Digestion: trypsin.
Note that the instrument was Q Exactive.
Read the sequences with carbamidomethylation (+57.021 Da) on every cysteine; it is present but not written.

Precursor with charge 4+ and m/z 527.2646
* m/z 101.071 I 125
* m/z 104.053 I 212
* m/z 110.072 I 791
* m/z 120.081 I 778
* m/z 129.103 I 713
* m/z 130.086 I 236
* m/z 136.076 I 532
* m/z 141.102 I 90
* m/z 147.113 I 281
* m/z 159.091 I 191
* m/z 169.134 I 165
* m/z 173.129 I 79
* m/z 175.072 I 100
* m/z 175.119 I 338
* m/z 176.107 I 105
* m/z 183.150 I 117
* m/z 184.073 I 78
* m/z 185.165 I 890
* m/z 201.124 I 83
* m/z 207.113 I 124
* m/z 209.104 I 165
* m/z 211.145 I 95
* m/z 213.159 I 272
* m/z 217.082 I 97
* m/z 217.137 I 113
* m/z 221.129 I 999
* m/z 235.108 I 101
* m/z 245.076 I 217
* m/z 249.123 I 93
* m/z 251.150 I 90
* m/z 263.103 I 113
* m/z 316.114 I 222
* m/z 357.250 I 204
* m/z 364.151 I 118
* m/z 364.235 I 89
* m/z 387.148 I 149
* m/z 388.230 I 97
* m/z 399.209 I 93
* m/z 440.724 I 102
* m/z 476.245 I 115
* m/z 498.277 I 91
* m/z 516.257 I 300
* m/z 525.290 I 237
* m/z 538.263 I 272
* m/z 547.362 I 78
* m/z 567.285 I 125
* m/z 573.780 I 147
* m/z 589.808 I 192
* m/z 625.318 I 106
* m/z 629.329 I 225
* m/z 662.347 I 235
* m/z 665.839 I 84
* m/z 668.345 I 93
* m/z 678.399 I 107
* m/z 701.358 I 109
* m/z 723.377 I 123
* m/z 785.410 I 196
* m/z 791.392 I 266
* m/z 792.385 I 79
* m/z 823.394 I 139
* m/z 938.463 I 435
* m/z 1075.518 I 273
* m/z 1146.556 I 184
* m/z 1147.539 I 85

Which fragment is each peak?
221.129  internal-TF-CO
185.165  a2
110.072  imm H
120.081  imm F
938.463  y7
175.119  y1
1075.518  y8
213.159  b2
538.263  y8++
791.392  y6
525.290  y4
662.347  y5
316.114  internal-DEA
245.076  internal-DE
1146.556  y9
209.104  internal-AH
387.148  internal-DEAA
573.780  y9++
823.394  y14++
364.151  internal-TFD
263.103  internal-FD
701.358  y12++
235.108  internal-FD-CO
217.082  internal-DE-CO
388.230  y3
249.123  internal-TF
665.839  y11++
201.124  internal-VT
173.129  internal-VT-CO

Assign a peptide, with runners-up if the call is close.
LVTFDEAALAHFEHHNVR
Confidence: probable